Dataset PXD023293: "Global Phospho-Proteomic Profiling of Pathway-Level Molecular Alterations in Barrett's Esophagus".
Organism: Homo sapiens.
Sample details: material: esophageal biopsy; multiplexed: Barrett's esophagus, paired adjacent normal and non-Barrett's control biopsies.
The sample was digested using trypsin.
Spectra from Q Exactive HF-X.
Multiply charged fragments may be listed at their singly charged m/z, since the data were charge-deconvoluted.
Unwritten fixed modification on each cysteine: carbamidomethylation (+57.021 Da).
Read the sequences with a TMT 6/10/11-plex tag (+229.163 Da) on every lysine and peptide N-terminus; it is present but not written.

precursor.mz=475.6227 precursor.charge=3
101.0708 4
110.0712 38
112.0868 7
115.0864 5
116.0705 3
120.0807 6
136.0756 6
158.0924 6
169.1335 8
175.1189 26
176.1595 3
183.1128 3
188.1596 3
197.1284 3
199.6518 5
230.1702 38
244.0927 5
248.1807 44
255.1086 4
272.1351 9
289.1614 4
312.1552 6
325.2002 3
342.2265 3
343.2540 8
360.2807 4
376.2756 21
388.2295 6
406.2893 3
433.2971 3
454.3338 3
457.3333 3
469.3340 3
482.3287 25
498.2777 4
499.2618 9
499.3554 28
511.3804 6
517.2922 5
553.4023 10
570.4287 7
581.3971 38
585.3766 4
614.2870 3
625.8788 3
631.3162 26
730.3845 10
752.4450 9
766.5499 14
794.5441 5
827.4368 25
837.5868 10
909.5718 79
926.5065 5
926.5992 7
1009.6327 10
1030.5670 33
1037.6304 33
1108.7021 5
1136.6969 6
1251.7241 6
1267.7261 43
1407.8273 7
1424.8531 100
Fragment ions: 175.1189 -> y1+ +R, 289.1614 -> y2+ +N, 388.2295 -> y3+ +V, 631.3162 -> y5+ +DQ, 730.3845 -> y6+ +V, 827.4368 -> y7+ +P, 926.5065 -> y8+ +V, 343.2540 -> b1+ +L, 499.3554 -> b2+ +R, 794.5441 -> b5+ +VPV, 909.5718 -> b6+ +D, 1037.6304 -> b7+ +Q, 1136.6969 -> b8+ +V, 625.8788 -> b9++ +N, 158.0924 -> y1-NH3+, 272.1351 -> y2-NH3+, 498.2777 -> y4-H2O+, 499.2618 -> y4-NH3+, 614.2870 -> y5-NH3+, 482.3287 -> b2-NH3+, 581.3971 -> b3-NH3+, 570.4287 -> a3+, 766.5499 -> a5+, 1009.6327 -> a7+, 1108.7021 -> a8+, 1424.8531 -> p+, 169.1335 -> VP-CO internal, 197.1284 -> VP internal, 244.0927 -> DQ internal, 312.1552 -> PVD internal, 101.0708 -> imm(Q), 112.0868 -> imm(R-NH3), 230.1702 -> cleaved tag
Rank 1: LRVPVDQVNR
Estimated probability: 99%
PTMs: only the fixed ones; Chemical formula: C59[13C]4H110N19[15N]O17; Calculated monoisotopic mass: 1423.8462 Da; Precursor error: +0.0 ppm; Cleavages seen: 9 of 9; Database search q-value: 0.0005; Protein match: Potassium-transporting ATPase alpha chain 1 (ATP4A, P20648); Order not shown by the fragments: none